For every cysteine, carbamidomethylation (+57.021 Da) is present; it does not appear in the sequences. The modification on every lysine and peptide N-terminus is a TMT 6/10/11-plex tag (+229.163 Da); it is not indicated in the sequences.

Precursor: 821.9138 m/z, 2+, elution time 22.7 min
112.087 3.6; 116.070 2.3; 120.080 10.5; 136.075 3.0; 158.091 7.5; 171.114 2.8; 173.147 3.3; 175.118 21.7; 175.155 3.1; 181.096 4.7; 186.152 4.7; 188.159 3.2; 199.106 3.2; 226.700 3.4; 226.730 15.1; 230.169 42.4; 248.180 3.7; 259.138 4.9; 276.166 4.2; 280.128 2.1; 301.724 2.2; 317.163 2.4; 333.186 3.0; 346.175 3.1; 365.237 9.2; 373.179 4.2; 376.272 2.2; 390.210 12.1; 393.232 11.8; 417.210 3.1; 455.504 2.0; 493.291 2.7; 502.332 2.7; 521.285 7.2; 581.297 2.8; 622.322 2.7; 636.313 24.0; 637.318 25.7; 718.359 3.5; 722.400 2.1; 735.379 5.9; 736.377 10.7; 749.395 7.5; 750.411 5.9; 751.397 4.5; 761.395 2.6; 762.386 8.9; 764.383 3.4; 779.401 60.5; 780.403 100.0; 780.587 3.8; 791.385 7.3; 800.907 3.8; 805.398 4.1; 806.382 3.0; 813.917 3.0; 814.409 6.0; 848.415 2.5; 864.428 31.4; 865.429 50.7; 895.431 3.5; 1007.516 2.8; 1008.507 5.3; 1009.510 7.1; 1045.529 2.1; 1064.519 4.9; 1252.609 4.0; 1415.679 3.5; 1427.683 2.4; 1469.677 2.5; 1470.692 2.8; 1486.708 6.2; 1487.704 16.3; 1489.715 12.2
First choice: YQDLDPTFTGTR, 0.99
Mods: only the fixed ones; Calculated mass: 1641.8201 Da; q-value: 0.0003; Residues whose order the peaks leave open: P6-T7, F8-T9
Ion assignments: 175.118: y1 | 276.166: y2 | 333.186: y3 | 581.297: y5 | 779.401: y7 | 390.210: y7++ | 1007.516: y9 | 393.232: b1 | 521.285: b2 | 636.313: b3 | 749.395: b4 | 864.428: b5 | 158.091: y1-NH3 | 259.138: y2-NH3 | 417.210: y4-NH3 | 761.395: y7-H2O | 762.386: y7-NH3 | 365.237: a1 | 493.291: a2 | 346.175: PTF internal | 112.087: imm(R-NH3) | 120.080: imm(F) | 136.075: imm(Y) | 230.169: tag ion | 750.411: b4 isotope

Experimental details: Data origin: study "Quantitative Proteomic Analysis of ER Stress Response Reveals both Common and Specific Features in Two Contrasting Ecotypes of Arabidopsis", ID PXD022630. Organism: Arabidopsis thaliana. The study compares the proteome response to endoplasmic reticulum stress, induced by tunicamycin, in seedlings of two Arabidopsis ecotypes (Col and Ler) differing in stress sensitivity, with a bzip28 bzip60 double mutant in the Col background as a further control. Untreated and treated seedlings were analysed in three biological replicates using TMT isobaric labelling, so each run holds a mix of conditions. Whole 9-day-old seedlings treated 12 h with 5 µg/mL tunicamycin or untreated; urea lysis, TCA precipitation, trypsin digestion, TMT labelling, high-pH reverse-phase fractionation, nanoLC-MS/MS on Q Exactive Plus. The sample: material: whole seedlings. Protein digestion was performed with trypsin. The experiment used HCD for fragmentation.